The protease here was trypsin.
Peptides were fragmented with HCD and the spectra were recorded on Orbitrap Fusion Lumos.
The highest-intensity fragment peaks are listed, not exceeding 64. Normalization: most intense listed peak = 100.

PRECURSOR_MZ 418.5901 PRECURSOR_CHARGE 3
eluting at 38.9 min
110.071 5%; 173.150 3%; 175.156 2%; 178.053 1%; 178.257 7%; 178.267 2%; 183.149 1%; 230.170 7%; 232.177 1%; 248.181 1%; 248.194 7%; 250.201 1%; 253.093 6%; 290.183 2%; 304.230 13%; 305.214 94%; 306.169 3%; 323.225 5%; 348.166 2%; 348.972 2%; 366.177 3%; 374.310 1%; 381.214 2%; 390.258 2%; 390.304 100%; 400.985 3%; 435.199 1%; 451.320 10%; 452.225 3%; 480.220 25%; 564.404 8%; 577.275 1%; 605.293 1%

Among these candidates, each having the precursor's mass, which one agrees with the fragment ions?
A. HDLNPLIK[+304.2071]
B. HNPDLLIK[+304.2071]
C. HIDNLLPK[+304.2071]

Option A. The b and y ions that match come to 6 for A, 3 for B and 3 for C.

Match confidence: almost certain
Assignments: 110.071: Imm-H | 253.093: b2 | 305.214: intact tag | 348.166: b3-H2O | 366.177: b3 | 451.320: y1 | 452.225: a4 | 480.220: b4 | 564.404: y2 | 577.275: b5